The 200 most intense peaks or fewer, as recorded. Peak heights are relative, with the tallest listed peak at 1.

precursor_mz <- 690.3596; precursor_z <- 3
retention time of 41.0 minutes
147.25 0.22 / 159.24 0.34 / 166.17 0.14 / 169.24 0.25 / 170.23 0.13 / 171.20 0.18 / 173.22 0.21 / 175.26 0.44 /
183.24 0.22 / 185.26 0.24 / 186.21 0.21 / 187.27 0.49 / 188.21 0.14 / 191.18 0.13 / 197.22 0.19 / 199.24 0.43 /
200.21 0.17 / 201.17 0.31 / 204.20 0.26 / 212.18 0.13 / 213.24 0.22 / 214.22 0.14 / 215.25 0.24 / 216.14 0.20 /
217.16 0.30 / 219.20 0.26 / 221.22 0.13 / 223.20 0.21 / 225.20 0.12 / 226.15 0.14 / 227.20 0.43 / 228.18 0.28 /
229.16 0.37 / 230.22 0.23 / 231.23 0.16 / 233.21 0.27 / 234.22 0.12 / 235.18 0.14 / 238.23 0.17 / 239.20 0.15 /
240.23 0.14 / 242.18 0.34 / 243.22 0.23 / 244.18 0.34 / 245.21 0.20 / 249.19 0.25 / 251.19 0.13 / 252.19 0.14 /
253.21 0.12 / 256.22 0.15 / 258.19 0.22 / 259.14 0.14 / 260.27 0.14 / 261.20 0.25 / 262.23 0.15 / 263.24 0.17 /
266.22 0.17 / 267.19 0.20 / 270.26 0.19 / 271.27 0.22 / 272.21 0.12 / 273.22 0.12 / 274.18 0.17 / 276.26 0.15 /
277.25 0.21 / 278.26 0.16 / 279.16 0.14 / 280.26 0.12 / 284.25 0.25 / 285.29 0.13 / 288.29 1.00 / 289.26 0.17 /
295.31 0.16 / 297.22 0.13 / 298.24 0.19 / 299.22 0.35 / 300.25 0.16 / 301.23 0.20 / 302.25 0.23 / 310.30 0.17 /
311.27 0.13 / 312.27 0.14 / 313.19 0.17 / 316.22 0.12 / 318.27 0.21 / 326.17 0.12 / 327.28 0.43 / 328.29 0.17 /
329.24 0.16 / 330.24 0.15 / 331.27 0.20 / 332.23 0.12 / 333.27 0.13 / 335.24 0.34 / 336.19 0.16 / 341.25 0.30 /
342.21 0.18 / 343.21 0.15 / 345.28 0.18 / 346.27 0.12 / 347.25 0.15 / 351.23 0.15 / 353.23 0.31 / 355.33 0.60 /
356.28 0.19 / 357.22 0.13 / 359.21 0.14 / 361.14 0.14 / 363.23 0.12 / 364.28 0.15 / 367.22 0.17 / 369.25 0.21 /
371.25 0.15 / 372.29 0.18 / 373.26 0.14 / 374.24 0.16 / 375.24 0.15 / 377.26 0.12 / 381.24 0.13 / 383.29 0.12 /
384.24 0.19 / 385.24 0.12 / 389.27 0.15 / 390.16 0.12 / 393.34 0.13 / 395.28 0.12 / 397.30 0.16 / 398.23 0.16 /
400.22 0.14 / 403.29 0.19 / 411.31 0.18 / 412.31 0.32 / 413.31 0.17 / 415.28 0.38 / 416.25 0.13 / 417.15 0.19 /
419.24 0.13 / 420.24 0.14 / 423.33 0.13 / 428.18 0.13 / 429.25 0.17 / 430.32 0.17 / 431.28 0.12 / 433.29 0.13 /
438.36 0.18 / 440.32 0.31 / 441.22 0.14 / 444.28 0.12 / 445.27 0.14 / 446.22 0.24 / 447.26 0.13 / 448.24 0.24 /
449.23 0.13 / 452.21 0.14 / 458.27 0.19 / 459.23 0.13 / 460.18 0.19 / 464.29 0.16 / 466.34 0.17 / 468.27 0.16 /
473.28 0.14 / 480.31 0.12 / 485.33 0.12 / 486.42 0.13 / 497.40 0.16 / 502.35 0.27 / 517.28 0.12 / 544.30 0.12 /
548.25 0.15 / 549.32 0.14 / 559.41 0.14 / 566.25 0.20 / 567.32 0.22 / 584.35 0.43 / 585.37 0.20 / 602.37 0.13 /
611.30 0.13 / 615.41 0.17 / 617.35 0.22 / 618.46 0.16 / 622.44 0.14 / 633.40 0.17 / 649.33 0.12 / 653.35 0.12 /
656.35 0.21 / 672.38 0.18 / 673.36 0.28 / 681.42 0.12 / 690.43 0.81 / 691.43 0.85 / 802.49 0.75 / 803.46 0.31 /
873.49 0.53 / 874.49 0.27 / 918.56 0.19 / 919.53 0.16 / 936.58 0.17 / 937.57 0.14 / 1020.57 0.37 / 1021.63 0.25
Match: PATVTNPPASIFAGQDVDLR
Match probability: 99%
Chemical formula: C91H145N25O30 | Monoisotopic mass: 2068.0589 Da | Precursor error: -0.9 ppm | Protein match: Cleavage stimulation factor subunit 2 isoform X1 (550924, A0A7M7R7F2) | Residues: 225-244 | Measured neutral mass: 2068.057 Da
Assigned peaks: 169.24 b2, 175.26 y1, 242.18 a3, 270.26 b3 or y2-H2O, 288.29 y2, 369.25 b4, 403.29 y3, 502.35 y4, 567.32 y10++ or b6-NH3, 584.35 b6, 585.37 b6 M+1, 617.35 y5, 681.42 b7, 802.49 y7, 803.46 y7 M+1, 873.49 y8, 874.49 y8 M+1, 936.58 b10, 1020.57 y9, 1021.63 y9 M+1

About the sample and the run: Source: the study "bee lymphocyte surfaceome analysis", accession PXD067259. In terms of species, the sample is from Apis mellifera. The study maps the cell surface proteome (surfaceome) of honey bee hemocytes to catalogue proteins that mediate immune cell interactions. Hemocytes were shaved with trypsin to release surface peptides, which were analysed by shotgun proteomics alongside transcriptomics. Sample details: material: hemocytes; extract: cell-surface tryptic shaving peptides. Digestion protease: trypsin. Run on Orbitrap Exploris 240, fragmented with HCD. Fragment tolerance: 0.5 m/z.